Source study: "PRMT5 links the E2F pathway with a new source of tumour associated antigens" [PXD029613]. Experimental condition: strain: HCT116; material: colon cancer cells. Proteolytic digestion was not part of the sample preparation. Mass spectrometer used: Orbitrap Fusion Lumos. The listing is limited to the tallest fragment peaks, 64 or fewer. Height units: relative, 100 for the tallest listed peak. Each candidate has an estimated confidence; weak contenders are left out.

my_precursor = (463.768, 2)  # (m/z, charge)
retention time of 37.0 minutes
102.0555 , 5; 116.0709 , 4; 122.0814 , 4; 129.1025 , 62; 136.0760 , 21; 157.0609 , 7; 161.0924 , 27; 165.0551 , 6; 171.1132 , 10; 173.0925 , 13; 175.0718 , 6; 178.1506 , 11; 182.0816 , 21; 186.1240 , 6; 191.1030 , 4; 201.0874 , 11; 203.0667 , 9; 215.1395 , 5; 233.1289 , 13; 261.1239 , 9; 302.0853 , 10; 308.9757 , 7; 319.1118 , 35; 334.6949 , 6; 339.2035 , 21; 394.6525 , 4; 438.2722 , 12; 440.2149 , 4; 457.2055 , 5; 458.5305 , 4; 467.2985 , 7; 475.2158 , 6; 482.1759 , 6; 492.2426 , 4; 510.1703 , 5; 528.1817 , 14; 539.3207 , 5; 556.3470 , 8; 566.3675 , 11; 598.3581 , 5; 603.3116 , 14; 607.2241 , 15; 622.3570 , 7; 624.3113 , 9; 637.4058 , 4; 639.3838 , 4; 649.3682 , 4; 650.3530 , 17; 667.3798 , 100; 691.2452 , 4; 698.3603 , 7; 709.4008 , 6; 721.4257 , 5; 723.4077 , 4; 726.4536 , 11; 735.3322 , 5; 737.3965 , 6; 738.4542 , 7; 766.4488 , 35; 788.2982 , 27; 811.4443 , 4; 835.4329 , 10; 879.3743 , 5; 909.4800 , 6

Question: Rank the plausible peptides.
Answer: AEKPLQVAA [near certain]

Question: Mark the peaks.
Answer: y2 +AA (161.0924), y6 (598.3581), y7 +K (726.4536), b2 +AE (201.0874), b5 +KPL (539.3207), b6 +Q (667.3798), b7 +V (766.4488), b6-H2O (649.3682), b6-NH3 (650.3530), a2 (173.0925), a6 (639.3838), a7 (738.4542), int PLQ (339.2035), int PLQV (438.2722), int KPLQ (467.2985), imm. E (102.0555)

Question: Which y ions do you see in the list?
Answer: y2, y6 and y7.